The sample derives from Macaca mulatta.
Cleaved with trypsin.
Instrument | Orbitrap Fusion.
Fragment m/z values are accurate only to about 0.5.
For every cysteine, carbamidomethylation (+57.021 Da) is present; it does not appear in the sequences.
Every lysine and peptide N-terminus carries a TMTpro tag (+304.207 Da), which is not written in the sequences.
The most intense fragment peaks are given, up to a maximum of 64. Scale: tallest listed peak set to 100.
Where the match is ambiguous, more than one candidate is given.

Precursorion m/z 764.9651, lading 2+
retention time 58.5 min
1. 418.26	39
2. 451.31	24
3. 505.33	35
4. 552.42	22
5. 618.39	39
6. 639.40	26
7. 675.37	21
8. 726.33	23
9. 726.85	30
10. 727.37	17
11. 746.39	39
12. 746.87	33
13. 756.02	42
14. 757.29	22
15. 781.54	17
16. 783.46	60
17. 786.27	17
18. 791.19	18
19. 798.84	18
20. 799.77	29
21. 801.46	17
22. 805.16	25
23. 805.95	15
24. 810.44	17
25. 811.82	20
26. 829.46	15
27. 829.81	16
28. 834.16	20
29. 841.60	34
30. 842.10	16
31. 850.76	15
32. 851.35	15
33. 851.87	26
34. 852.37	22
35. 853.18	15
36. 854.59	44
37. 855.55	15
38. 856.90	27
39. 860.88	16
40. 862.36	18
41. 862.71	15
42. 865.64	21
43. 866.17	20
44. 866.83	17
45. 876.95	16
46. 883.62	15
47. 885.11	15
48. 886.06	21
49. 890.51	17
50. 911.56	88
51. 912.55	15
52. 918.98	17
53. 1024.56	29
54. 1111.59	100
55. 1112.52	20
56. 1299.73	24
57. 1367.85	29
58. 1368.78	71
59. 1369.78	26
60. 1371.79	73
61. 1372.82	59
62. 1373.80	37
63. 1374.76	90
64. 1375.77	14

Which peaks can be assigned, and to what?
- 451.31: y(1)
- 552.42: y(2)
- 639.40: y(3)
- 726.33: y(4)
- 783.46: y(5)
- 854.59: y(6)
- 911.56: y(7)
- 1024.56: y(8)
- 1111.59: y(9)
- 418.26: b(1)
- 505.33: b(2)
- 618.39: b(3)
- 675.37: b(4)
- 746.39: b(5)
- 890.51: b(7)
- 756.02: prec-18^2
- 855.55: y(6)+i
- 912.55: y(7)+i
- 1112.52: y(9)+i

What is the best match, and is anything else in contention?
LSLGAGSSTK (prob. 99%)